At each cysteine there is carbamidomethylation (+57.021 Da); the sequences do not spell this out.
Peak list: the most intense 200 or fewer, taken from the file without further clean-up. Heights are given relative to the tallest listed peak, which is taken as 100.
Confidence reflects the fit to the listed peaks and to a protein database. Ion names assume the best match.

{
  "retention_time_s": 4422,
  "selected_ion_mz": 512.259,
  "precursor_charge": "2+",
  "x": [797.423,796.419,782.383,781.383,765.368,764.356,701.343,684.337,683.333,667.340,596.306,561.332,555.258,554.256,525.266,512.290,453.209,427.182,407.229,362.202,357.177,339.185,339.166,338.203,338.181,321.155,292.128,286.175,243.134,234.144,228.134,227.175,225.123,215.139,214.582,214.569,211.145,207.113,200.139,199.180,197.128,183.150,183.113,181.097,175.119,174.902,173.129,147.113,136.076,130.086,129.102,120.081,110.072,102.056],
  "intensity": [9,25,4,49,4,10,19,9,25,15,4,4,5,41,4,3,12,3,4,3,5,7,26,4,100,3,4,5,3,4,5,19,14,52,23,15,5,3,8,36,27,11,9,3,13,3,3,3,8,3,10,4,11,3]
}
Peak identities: y1 = 175.119, y2 = 338.181, y3 = 453.209, y4 = 554.256, y5 = 667.340, y6 = 781.383, b2 = 243.134, b3 = 357.177, y2-NH3 = 321.155, y6-NH3 = 764.356, b2-H2O = 225.123, b3-H2O = 339.166, a1 = 102.056, a2 = 215.139, int LN-CO = 200.139, int LN = 228.134, imm Y = 136.076, y2 13C = 339.185, y4 13C = 555.258, y6 13C = 782.383
Best candidate: ELNITDYR - 99%
Chemical formula: C44H70N12O16
Calculated mass: 1022.5033 Da
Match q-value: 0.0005
Neutral mass: 1022.503 Da
Order not fixed by the main ion series: E1-L2

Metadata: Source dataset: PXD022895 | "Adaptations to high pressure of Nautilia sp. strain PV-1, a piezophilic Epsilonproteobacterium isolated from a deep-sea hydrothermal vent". The sample comes from Nautilia sp. PV-1. Protease used: trypsin. Which instrument? Q Exactive HF.